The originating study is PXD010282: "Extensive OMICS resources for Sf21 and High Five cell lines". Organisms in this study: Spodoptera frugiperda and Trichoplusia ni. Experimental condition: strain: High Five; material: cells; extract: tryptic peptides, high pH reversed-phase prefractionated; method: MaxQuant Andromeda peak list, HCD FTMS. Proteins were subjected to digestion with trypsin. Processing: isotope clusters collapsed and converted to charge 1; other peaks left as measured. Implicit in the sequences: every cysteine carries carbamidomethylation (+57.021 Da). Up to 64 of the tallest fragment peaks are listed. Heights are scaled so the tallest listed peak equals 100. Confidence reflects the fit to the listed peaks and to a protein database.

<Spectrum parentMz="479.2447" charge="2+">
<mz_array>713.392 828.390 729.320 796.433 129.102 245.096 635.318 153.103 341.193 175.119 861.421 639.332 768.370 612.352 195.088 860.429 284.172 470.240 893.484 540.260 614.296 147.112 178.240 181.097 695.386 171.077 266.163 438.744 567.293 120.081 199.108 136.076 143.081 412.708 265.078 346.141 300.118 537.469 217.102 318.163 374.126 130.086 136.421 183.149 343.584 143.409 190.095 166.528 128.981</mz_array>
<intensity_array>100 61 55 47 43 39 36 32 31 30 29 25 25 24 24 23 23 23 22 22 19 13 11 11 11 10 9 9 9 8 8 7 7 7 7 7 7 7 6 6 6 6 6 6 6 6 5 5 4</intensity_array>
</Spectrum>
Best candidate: PM[Oxidation]TASLGHK - confident, 99%
PTMs: oxidation on M2
Share of listed intensity explained: 44%
Observed mass: 956.475 Da
Termini: one end was not made by the enzyme
Residues the ladder does not order: A4-L6
Annotated peaks: 129.10 -> y1-18 | 130.09 -> y1-17 | 147.11 -> y1 | 181.10 -> b2-64 | 217.10 -> a2 | 245.10 -> b2 | 266.16 -> y2-18 | 284.17 -> y2 | 341.19 -> y3 | 346.14 -> b3 | 470.24 -> precursor-18(2+) | 612.35 -> y6 | 695.39 -> y7-18 | 713.39 -> y7 | 796.43 -> y8-64 | 860.43 -> y8